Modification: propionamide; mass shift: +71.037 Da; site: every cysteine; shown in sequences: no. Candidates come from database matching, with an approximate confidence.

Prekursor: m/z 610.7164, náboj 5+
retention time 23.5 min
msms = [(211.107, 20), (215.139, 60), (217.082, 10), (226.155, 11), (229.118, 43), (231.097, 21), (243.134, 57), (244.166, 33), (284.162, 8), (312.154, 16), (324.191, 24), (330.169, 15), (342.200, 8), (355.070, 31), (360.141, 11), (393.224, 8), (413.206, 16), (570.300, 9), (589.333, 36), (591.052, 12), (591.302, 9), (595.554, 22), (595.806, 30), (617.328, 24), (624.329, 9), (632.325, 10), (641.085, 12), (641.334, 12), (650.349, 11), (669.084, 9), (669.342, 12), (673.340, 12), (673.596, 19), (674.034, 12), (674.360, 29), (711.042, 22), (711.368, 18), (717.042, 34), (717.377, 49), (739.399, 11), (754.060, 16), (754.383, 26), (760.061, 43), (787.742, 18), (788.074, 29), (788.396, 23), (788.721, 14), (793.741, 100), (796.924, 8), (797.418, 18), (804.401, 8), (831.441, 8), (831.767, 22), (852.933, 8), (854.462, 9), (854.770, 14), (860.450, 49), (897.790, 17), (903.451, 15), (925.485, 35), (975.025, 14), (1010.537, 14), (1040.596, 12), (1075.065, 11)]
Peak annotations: 244.166: y(2) +PK; 1040.596: y(8); 589.333: y(9)^2 +H; 393.224: y(9)^3; 739.399: y(12)^2 +NSV; 796.924: y(13)^2 +D; 925.485: y(15)^2 +KE; 617.328: y(15)^3; 975.025: y(16)^2 +V; 650.349: y(16)^3; 1010.537: y(17)^2 +A; 674.034: y(17)^3; 1075.065: y(18)^2 +E; 717.042: y(18)^3; 760.061: y(19)^3 +E; 793.741: y(20)^3 +T; 831.441: y(21)^3 +L; 860.450: y(22)^3 +S; 903.451: y(23)^3 +E; 229.118: b(2) +EV; 342.200: b(3) +L; 226.155: y(2)-H2O; 788.396: y(13)-NH3^2; 852.933: y(14)-NH3^2; 211.107: b(2)-H2O; 324.191: b(3)-H2O; 215.139: internal LT; 217.082: internal ES; 231.097: internal TE; 243.134: internal LE; 360.141: internal TEE; 717.377: y(18)^3 isotope
Leading candidate: EVLESLTEEAVKEDNSVHWTRPQKPK (0.99)
Mass error: -2.0 ppm; Share of listed intensity explained: 61%; Neutral mass: 3048.546 Da; Order taken from the database: E1-V2, K12-E13, N15-V17, W19-K24, P25-K26

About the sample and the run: Digestion: trypsin. The instrument in this experiment was Orbitrap Exploris 240; ions were fragmented by HCD.